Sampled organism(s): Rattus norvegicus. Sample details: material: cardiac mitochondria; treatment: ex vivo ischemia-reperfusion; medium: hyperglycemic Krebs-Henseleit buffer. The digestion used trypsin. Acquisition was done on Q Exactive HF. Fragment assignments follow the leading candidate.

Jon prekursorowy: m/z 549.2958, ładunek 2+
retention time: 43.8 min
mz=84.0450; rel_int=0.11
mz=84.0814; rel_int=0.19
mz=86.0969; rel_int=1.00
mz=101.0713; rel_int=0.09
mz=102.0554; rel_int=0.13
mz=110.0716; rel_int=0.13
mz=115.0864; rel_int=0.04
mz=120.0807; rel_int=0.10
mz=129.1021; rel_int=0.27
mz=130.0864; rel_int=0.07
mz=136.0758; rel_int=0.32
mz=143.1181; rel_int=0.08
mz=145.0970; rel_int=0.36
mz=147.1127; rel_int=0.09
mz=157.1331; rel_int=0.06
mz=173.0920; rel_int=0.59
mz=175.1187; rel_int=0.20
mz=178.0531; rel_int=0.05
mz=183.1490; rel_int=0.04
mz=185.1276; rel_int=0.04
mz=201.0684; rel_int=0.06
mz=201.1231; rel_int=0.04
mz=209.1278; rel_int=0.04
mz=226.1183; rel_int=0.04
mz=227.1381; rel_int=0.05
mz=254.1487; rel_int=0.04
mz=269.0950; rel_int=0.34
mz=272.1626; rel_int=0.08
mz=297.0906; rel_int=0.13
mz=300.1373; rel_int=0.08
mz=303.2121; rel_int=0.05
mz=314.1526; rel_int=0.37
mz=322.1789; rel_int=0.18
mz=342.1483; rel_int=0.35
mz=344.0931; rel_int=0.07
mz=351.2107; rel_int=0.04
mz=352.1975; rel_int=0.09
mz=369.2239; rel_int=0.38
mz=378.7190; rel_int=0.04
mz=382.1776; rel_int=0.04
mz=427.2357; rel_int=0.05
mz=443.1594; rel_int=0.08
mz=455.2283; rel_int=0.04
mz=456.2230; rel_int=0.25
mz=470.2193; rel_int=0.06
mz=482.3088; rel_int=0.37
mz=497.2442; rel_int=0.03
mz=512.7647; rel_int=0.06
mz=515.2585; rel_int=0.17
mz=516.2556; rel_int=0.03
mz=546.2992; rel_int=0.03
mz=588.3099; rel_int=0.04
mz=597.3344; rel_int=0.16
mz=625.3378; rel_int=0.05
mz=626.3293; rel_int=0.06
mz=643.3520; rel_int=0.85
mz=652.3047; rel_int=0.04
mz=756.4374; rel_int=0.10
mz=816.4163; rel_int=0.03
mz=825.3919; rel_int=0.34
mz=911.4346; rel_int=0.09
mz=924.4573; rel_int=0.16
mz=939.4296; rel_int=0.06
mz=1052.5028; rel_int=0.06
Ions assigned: imm(E-18) (84.0450), imm(K-17) (84.0814), imm(L/I) (86.0969), imm(E) (102.0554), y1-18 (129.1021), y1-17 (130.0864), y1 (147.1127), a1 (201.0684), y2 (303.2121), a2 (314.1526), y5^2 (322.1789), b2 (342.1483), y6^2 (378.7190), a3 (427.2357), b3 (455.2283), internal PNER (497.2442), y4 (546.2992), y5-18 (625.3378), y5-17 (626.3293), y5 (643.3520), y6 (756.4374)
Plausible peptides:
1) C[+125.0477]IIPNERK - good
Modifications: N-ethylmaleimide on C1
Theoretical neutral mass: 1096.5699 Da
Mass error: +6.5 ppm
Explained intensity: 43%
Bond coverage: 5 of 7
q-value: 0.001
Precursor neutral mass: 1096.577 Da
Order not shown by the fragments: C1-I2, N5-E6
Probably co-isolated: TAVC[+125.0477]DIPPR, charge 2, m/z 548.78; its peaks: b2 (173.0920), y1 (175.1187), b3 (272.1626), y3 (369.2239), y4 (482.3088), y5 (597.3344), y6 (825.3919), y7 (924.4573)